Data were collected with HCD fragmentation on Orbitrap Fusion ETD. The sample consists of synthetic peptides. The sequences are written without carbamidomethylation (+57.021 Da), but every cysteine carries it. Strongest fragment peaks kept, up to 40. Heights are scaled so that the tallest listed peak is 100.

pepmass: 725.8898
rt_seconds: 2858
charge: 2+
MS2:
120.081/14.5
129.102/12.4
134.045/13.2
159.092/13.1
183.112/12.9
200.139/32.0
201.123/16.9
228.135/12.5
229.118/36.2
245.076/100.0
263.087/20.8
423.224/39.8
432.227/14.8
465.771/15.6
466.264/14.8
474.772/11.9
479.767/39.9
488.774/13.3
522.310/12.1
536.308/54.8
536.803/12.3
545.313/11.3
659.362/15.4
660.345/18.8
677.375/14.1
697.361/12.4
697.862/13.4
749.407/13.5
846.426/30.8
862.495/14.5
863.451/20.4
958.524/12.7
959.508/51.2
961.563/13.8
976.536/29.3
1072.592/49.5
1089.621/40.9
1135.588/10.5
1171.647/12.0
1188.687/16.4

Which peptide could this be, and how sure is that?
QVAQLHWILVED (99%)

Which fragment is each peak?
m/z 134.045: y1
m/z 263.087: y2
m/z 228.135: b2
m/z 677.375: b6
m/z 863.451: b7
m/z 432.227: b7^2
m/z 976.536: b8
m/z 488.774: b8^2
m/z 1089.621: b9
m/z 545.313: b9^2
m/z 1188.687: b10
m/z 659.362: b11^2
m/z 245.076: y2-H2O
m/z 1135.588: y9-NH3
m/z 660.345: b6-NH3
m/z 846.426: b7-NH3
m/z 423.224: b7-H2O^2
m/z 958.524: b8-H2O
m/z 959.508: b8-NH3
m/z 479.767: b8-H2O^2
m/z 1072.592: b9-NH3
m/z 536.308: b9-H2O^2
m/z 536.803: b9-NH3^2
m/z 200.139: a2
m/z 201.123: internal VE-CO
m/z 229.118: internal VE
m/z 159.092: W immonium